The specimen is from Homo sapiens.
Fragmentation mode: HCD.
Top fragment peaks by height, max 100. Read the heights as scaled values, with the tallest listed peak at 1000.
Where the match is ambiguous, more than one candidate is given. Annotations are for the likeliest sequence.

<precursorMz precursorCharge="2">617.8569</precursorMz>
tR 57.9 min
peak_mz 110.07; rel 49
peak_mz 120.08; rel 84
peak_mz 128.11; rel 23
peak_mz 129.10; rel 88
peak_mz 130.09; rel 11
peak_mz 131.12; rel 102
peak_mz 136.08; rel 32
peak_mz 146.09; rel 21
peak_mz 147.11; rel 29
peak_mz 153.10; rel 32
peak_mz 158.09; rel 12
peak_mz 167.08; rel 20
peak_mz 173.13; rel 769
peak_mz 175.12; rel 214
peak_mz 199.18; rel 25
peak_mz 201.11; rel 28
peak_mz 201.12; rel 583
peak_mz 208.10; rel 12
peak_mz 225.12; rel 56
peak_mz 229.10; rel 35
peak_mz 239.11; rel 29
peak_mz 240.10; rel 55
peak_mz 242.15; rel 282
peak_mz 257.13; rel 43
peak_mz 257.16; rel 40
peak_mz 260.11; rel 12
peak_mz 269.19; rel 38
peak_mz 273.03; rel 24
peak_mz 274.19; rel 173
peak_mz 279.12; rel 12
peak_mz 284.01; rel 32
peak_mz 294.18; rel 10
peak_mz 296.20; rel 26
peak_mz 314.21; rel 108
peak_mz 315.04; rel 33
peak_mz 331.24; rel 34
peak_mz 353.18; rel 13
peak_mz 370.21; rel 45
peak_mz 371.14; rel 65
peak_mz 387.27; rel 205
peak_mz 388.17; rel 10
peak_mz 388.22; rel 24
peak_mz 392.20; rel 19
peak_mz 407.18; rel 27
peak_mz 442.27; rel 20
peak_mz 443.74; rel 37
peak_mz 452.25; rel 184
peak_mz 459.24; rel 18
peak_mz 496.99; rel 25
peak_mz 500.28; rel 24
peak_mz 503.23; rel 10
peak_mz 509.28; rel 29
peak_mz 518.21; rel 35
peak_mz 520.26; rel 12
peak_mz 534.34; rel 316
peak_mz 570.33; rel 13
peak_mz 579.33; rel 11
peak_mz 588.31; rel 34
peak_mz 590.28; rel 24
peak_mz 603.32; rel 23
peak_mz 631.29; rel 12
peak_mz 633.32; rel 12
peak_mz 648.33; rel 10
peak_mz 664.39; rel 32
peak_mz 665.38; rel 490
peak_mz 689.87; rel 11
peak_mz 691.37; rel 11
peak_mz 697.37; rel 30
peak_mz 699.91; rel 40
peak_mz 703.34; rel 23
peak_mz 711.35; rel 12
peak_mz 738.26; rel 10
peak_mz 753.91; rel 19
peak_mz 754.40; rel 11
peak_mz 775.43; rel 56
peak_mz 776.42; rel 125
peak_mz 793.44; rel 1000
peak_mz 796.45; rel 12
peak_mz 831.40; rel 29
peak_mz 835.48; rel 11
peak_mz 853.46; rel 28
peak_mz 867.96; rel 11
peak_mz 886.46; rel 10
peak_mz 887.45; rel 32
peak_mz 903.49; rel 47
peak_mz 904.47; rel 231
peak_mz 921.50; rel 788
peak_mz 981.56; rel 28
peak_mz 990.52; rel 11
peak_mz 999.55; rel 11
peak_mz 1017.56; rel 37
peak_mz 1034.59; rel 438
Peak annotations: y(1) +R at 175.12 | y(2) +V at 274.19 | y(3) +I at 387.27 | y(4) +F at 534.34 | y(5) +M at 665.38 | y(6) +Q at 793.44 | y(7) +Q at 921.50 | y(8) +L at 1034.59 | b(2) +SL at 201.12 | b(3) +L at 314.21 | b(4) +Q at 442.27 | b(5) +Q at 570.33 | y(1)-NH3 at 158.09 | y(2)-NH3 at 257.16 | y(6)-NH3 at 776.42 | y(7)-NH3 at 904.47 | y(8)-NH3 at 1017.56 | y(8)-NH3(2+) at 509.28 | b(3)-H2O at 296.20 | a(2) at 173.13 | internal-LQ at 242.15 | internal-QQ at 257.13 | internal-QM at 260.11 | internal-MF at 279.12 | internal-LQQ at 370.21 | internal-QQM at 388.17 | internal-MFI at 392.20 | internal-QMF at 407.18 | internal-QMFI at 520.26 | imm. F at 120.08
Peptide: SLLQQMFIVR [99%]
Modifications: none; Elemental formula: C56H95N15O14S; Monoisotopic mass: 1233.6904 Da; Error: +7.2 ppm; Explained intensity: 77%; Bond coverage: 8 of 9; Organism: Homo sapiens; Observed mass: 1233.699 Da